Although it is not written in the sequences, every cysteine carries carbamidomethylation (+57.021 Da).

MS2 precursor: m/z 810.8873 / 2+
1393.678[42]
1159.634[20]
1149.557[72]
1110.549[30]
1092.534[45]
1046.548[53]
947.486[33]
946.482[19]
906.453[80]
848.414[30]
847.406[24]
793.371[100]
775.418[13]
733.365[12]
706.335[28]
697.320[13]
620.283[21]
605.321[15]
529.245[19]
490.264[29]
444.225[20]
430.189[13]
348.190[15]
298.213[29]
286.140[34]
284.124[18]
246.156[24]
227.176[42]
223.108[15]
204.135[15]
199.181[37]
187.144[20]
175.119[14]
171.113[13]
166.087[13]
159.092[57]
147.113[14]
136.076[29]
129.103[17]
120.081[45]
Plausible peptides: {"LGDWGWLSSEGGTAGK": 0.99}
Modified residues: none; Formula: C72H105N19O24; Monoisotopic mass: 1619.7580 Da; Precursor error: +1.3 ppm; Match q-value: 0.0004; From protein: alpha-1,2-Mannosidase (SMACR_04842, A0A8S8ZWF8); Location: 270-285
Annotation:
- 147.113: y(1)
- 204.135: y(2)
- 490.264: y(6)
- 706.335: y(8)
- 793.371: y(9)
- 906.453: y(10)
- 1092.534: y(11)
- 1149.557: y(12)
- 171.113: b(2)
- 286.140: b(3)
- 529.245: b(5)
- 129.103: y(1)-H2O
- 430.189: internal WGW
- 444.225: internal GWLS
- 159.092: W immonium

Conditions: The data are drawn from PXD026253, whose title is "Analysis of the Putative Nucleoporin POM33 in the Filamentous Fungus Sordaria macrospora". Biological source: Sordaria macrospora. Recorded for this sample: material: mycelium; medium: biomalt maize medium (BMM), liquid; time: 3 days growth; extract: anti-TagRFP-T pulldown, in-gel tryptic digest. Proteins were digested with trypsin. Instrument = Q Exactive HF. The peak lists were processed by MaxQuant, which moves fragments of known charge to their 1+ m/z.